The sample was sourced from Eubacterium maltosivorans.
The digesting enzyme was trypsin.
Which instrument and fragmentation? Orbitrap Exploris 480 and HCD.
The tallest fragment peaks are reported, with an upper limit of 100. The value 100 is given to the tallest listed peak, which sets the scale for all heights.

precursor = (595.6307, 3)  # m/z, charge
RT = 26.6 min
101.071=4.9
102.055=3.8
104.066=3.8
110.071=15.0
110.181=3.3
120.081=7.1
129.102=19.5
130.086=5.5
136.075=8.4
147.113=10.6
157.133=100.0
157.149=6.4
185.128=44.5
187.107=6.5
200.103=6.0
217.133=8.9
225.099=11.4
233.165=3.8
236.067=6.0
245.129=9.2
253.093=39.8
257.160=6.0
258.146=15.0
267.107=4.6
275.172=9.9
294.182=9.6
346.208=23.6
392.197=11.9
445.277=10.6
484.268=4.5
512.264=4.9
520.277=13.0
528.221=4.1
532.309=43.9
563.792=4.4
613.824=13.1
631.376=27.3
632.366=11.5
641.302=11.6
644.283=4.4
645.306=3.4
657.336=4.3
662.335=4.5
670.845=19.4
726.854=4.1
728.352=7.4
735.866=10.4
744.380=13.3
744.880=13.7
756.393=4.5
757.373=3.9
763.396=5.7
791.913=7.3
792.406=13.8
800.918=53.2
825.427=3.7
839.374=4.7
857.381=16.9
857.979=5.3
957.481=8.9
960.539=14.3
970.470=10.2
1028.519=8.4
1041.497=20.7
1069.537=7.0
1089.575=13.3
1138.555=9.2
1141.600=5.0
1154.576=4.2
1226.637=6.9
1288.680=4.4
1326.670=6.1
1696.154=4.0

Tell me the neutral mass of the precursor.
Neutral mass = 3 × (m/z − 1.00728) = 1783.870 Da.

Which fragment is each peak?
147.113 (y1 +K), 294.182 (y2 +F), 520.277 (y4 +PE), 657.336 (y5 +H), 957.481 (y8 +TQA), 1028.519 (y9 +A), 1141.600 (y10 +I), 1288.680 (y11 +F), 253.093 (b2 +DH), 644.283 (b5 +PFF), 757.373 (b6 +I), 129.102 (y1-H2O), 130.086 (y1-NH3), 225.099 (a2), 101.071 (imm. Q), 102.055 (imm. E), 110.071 (imm. H), 120.081 (imm. F)

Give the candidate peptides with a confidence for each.
1) DHPFFIATQAHPEFK (confidence 0.99)
Probably co-isolated: AILFNHESEIVSVAQK [z=3] - 185.128 (b2), 275.172 (y2), 346.208 (y3), 445.277 (y4), 532.309 (y5), 631.376 (y6), 825.427 (b7), 960.539 (y9), 1041.497 (b9), 1089.575 (y10), 1226.637 (y11)